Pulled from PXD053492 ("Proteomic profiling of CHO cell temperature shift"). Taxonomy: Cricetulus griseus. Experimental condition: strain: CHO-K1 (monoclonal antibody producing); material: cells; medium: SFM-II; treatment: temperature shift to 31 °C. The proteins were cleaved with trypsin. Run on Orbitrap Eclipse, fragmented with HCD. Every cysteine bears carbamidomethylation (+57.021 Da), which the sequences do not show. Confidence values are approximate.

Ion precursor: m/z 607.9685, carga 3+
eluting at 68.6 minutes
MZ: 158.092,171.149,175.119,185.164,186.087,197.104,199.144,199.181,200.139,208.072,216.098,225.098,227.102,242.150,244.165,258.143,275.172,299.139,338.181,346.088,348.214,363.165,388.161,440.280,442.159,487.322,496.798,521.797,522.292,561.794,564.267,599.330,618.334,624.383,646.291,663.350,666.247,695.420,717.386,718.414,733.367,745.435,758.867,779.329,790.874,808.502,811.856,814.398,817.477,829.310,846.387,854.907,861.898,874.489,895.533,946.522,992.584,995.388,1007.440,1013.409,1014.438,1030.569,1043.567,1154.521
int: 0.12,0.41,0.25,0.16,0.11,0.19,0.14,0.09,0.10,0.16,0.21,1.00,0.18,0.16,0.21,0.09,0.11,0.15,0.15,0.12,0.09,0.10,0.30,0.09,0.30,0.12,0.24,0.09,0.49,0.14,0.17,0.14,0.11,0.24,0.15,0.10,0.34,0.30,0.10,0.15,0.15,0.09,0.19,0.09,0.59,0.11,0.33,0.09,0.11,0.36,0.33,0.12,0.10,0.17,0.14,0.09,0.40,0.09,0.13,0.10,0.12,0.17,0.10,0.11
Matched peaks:
* 158.092 = y1-NH3
* 175.119 = y1
* 242.150 = b2
* 561.794 = y9 2+
* 618.334 = y10 2+
* 663.350 = y5
* 733.367 = y12 2+
* 790.874 = y13 2+
* 846.387 = y14-NH3 2+
* 854.907 = y14 2+
* 874.489 = y7-H2O
Candidates:
- LQDDDIETTKVEM[Oxidation]LR (prob. 99%)
Modifications: oxidation on M13
Theoretical neutral mass: 1820.8826 Da
Intensity explained: 18%
Cleavages seen: 7 of 14
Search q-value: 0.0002
Protein: Nuclear pore complex protein Nup85 (Nup85, A0A9J7GBW9)
Neutral mass: 1820.884 Da
Stretches of unproven order: E7-K10, V11-L14